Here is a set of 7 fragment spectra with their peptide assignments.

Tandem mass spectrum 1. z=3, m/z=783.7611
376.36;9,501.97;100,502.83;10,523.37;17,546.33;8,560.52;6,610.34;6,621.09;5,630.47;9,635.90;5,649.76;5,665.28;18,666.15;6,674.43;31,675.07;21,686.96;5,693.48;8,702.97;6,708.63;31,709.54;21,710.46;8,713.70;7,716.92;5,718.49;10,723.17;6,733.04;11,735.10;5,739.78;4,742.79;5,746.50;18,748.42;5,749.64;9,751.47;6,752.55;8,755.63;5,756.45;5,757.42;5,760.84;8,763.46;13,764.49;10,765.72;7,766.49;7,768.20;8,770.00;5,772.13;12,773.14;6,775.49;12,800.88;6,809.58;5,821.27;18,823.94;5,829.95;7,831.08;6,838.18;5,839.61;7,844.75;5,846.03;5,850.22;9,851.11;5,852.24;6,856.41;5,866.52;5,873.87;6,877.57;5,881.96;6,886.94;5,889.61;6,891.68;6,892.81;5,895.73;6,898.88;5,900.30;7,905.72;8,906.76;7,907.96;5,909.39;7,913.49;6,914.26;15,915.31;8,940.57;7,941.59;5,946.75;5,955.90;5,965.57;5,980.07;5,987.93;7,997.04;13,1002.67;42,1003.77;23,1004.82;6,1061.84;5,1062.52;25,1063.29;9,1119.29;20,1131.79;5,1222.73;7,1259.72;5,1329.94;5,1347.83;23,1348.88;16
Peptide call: EFK[+229.1629]DPLMQEPPVWFK[+229.1629] (prob. 99%)
Backbone bonds with an ion: 9 of 14 | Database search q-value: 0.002 | From protein: Sigma intracellular receptor 2 (Tmem97, Q8VD00)
Fragment matches: 376.36 -> y1; 523.37 -> y2; 905.72 -> y5; 1002.67 -> y6; 501.97 -> y6 2+; 1131.79 -> y7; 1259.72 -> y8; 630.47 -> y8 2+; 752.55 -> y10 2+; 749.64 -> b4; 1347.83 -> b9; 674.43 -> b9 2+; 821.27 -> b12 2+; 914.26 -> b13 2+; 1003.77 -> y6 M+1; 1348.88 -> b9 M+1

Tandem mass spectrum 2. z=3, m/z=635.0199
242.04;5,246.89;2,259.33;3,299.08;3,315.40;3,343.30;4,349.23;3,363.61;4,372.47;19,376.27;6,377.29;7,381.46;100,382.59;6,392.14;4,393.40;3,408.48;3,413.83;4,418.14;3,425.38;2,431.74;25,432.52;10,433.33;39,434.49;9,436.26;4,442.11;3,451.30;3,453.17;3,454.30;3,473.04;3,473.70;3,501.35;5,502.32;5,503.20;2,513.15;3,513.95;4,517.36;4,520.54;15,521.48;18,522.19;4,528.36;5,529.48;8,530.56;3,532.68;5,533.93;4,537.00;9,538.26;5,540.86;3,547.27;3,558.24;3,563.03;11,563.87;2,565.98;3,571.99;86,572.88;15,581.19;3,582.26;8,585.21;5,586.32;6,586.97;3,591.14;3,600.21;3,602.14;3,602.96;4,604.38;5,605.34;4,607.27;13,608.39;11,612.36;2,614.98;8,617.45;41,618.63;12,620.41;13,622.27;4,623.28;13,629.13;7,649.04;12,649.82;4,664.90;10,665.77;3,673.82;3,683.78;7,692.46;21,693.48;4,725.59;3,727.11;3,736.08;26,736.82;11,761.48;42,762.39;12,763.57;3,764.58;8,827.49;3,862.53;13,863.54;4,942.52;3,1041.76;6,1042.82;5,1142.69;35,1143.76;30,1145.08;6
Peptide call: SSQVRPVSTVTPGSSGK[+229.1629] (prob. 99%)
Backbone bonds with an ion: 9 of 16 | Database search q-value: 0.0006 | From protein: Treacle protein (Tcof1, O08784)
Fragment matches: 376.27 -> y1; 433.33 -> y2; 607.27 -> y4; 761.48 -> y6; 381.46 -> y6 2+; 862.53 -> y7; 431.74 -> y7 2+; 558.24 -> b5; 942.52 -> b9; 521.48 -> b10 2+; 1142.69 -> b11; 571.99 -> b11 2+; 620.41 -> b12 2+; 649.04 -> b13 2+; 692.46 -> b14 2+; 736.08 -> b15 2+; 502.32 -> y3-H2O; 563.03 -> b11-H2O 2+; 434.49 -> y2 M+1; 762.39 -> y6 M+1; 863.54 -> y7 M+1; 1143.76 -> b11 M+1

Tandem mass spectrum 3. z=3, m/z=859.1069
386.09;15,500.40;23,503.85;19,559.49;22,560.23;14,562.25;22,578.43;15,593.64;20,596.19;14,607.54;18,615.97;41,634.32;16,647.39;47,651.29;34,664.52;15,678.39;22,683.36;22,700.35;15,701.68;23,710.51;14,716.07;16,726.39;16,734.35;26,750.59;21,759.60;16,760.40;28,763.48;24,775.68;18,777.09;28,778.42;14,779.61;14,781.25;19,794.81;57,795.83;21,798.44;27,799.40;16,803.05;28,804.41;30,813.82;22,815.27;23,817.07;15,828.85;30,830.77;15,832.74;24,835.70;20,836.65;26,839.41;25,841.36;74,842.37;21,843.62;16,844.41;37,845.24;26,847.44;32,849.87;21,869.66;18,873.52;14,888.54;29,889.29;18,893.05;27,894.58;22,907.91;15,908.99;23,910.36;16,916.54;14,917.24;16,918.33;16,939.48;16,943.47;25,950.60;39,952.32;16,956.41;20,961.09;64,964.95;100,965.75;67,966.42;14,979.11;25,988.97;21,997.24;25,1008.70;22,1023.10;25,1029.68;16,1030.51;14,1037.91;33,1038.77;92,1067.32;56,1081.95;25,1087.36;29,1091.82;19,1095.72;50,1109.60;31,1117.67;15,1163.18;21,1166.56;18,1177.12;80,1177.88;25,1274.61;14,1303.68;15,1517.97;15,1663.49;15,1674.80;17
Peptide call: [+229.1629]-AFAGDIANQLATDAVQIFGGYGF (prob. 90%)
Backbone bonds with an ion: 13 of 22 | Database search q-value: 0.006 | From protein: Medium-chain specific acyl-CoA dehydrogenase, mitochondrial (Acadm, P45952)
Fragment matches: 386.09 -> y3; 500.40 -> y5; 647.39 -> y6; 760.40 -> y7; 888.54 -> y8; 1274.61 -> y12; 804.41 -> b6; 1117.67 -> b9; 615.97 -> b10 2+; 651.29 -> b11 2+; 1517.97 -> b13; 759.60 -> b13 2+; 794.81 -> b14 2+; 844.41 -> b15 2+; 964.95 -> b17 2+; 1038.77 -> b18 2+; 1067.32 -> b19 2+; 1095.72 -> b20 2+; 1177.12 -> b21 2+

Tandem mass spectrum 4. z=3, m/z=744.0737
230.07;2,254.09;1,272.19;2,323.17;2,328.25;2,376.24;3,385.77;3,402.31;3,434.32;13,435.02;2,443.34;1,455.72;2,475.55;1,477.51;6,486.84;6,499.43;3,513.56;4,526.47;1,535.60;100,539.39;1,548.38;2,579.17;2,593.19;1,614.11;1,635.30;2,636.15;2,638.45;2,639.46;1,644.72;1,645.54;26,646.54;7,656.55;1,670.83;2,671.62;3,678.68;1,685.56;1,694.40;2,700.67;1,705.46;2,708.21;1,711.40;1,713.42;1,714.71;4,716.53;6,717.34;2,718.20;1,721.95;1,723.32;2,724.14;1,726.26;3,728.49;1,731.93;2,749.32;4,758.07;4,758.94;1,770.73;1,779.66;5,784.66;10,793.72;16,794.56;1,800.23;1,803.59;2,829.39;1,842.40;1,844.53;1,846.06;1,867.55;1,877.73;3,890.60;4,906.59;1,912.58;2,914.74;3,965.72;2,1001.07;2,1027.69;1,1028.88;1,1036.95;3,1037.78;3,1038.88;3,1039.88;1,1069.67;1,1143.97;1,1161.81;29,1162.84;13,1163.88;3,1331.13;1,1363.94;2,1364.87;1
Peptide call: [+229.1629]-ATPRPDSN[+0.9840]SLASSAPATK[+229.1629] (prob. 98%)
Backbone bonds with an ion: 11 of 17 | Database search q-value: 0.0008 | From protein: Treacle protein (Tcof1, O08784)
Fragment matches: 376.24 -> y1; 477.51 -> y2; 645.54 -> y4; 716.53 -> y5; 890.60 -> y7; 1161.81 -> y10; 1363.94 -> y12; 965.72 -> y17 2+; 499.43 -> b3; 434.32 -> b6 2+; 535.60 -> b8 2+; 579.17 -> b9 2+; 670.83 -> b11 2+; 714.71 -> b12 2+; 758.07 -> b13 2+; 793.72 -> b14 2+; 877.73 -> b16 2+; 779.66 -> y14-H2O 2+; 784.66 -> b14-H2O 2+; 646.54 -> y4 M+1; 717.34 -> y5 M+1; 1162.84 -> y10 M+1; 1364.87 -> y12 M+1

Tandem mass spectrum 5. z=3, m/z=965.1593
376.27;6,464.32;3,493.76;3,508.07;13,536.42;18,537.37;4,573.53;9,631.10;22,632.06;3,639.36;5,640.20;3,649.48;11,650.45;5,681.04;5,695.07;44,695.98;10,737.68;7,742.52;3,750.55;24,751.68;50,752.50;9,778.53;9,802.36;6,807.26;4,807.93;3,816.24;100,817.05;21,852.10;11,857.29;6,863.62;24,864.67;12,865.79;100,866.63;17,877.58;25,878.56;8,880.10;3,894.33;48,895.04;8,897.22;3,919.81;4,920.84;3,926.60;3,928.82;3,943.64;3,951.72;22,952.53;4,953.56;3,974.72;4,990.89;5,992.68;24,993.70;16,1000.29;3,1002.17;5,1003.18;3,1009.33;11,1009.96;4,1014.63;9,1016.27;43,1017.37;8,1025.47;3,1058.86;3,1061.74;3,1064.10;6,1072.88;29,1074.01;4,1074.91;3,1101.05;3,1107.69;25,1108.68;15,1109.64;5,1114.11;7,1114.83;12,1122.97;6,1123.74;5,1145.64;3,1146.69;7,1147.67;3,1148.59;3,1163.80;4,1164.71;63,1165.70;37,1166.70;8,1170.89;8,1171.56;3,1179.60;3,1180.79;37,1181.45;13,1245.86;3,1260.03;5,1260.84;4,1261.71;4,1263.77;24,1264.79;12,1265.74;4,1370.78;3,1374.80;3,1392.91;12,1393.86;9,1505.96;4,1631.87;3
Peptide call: [+229.1629]-AYWQVHMDQLEVGN[+0.9840]ELTLC[+57.0215]K[+229.1629] (prob. 98%)
Backbone bonds with an ion: 16 of 19 | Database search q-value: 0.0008
Fragment matches: 536.42 -> y2; 649.48 -> y3; 750.55 -> y4; 863.62 -> y5; 992.68 -> y6; 1107.69 -> y7; 1164.71 -> y8; 1263.77 -> y9; 1392.91 -> y10; 1505.96 -> y11; 1009.33 -> y15 2+; 1058.86 -> y16 2+; 464.32 -> b2; 778.53 -> b4; 877.58 -> b5; 1014.63 -> b6; 508.07 -> b6 2+; 1145.64 -> b7; 573.53 -> b7 2+; 631.10 -> b8 2+; 695.07 -> b9 2+; 751.68 -> b10 2+; 816.24 -> b11 2+; 865.79 -> b12 2+; 894.33 -> b13 2+; 951.72 -> b14 2+; 1016.27 -> b15 2+; 1072.88 -> b16 2+; 1179.60 -> b18 2+; 974.72 -> y6-H2O; 1146.69 -> y8-H2O; 1374.80 -> y10-H2O; 1370.78 -> b9-H2O; 1170.89 -> b18-H2O 2+; 537.37 -> y2 M+1; 864.67 -> y5 M+1; 878.56 -> b5 M+1; 993.70 -> y6 M+1; 1108.68 -> y7 M+1; 1165.70 -> y8 M+1; 1264.79 -> y9 M+1; 1393.86 -> y10 M+1

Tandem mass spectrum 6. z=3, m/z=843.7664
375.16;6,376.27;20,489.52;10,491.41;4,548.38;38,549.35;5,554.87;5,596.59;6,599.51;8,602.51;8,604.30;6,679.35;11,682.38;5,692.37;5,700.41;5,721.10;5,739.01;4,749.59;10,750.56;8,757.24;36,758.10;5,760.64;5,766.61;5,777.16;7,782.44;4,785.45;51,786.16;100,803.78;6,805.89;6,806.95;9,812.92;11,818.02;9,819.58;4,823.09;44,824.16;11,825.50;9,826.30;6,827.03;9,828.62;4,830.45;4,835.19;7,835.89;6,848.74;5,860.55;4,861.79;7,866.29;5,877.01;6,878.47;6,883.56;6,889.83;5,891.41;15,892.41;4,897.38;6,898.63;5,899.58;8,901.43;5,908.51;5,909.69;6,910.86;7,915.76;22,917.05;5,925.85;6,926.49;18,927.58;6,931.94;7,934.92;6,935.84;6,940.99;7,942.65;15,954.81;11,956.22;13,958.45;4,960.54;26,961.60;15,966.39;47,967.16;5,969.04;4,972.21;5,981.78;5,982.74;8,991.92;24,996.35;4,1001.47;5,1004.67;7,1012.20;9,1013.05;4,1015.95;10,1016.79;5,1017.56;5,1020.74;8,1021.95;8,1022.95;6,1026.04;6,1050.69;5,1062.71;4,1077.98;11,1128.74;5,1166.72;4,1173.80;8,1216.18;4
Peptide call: LAAEDVTFIGPDTHAIQAMGDK[+229.1629] (prob. 99%)
Backbone bonds with an ion: 10 of 21 | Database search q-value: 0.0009 | From protein: Propionyl-CoA carboxylase alpha chain, mitochondrial (Pcca, Q91ZA3)
Fragment matches: 376.27 -> y1; 491.41 -> y2; 548.38 -> y3; 679.35 -> y4; 878.47 -> y6; 757.24 -> y12 2+; 785.45 -> y13 2+; 915.76 -> y15 2+; 966.39 -> y16 2+; 1015.95 -> y17 2+; 700.41 -> b7; 960.54 -> b9; 991.92 -> b19 2+; 1077.98 -> b21 2+; 682.38 -> b7-H2O; 549.35 -> y3 M+1; 961.60 -> b9 M+1

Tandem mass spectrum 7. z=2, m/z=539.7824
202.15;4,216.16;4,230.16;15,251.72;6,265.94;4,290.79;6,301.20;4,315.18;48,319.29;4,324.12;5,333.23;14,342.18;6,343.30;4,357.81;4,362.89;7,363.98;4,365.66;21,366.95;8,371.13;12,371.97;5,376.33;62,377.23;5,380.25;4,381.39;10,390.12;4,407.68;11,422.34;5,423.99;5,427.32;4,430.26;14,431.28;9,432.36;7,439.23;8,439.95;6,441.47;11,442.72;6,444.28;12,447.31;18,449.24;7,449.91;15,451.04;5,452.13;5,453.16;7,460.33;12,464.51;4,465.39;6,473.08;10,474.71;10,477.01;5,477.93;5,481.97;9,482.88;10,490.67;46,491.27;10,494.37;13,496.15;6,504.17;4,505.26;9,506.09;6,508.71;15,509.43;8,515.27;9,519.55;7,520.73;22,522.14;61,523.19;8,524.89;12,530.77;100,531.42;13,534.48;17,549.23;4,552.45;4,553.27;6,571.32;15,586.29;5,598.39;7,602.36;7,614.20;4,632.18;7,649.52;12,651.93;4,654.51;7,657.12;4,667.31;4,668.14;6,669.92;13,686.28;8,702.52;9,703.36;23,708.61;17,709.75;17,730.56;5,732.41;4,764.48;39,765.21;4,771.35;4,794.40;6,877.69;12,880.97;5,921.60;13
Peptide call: NSLDDSAK[+229.1629] (prob. 99%)
Backbone bonds with an ion: 7 of 7 | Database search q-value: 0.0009 | From protein: Signal peptidase complex subunit 2 (Spcs2, Q9CYN2)
Fragment matches: 376.33 -> y1; 447.31 -> y2; 534.48 -> y3; 649.52 -> y4; 764.48 -> y5; 877.69 -> y6; 482.88 -> y7 2+; 202.15 -> b2; 315.18 -> b3; 430.26 -> b4; 703.36 -> b7; 686.28 -> b7-NH3; 530.77 -> precursor-H2O 2+; 377.23 -> y1 M+1

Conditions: Sampled organism(s): Mus musculus. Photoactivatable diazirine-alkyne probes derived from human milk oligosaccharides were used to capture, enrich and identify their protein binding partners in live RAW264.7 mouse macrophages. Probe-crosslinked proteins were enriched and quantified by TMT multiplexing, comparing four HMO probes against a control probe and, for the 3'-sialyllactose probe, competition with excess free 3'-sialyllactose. Sample conditions: strain: RAW 264.7; material: macrophage cells; extract: streptavidin enrichment of probe-crosslinked proteins. Digestion: trypsin. Precursors were fragmented using CID. Fragment tolerance: 0.5 m/z.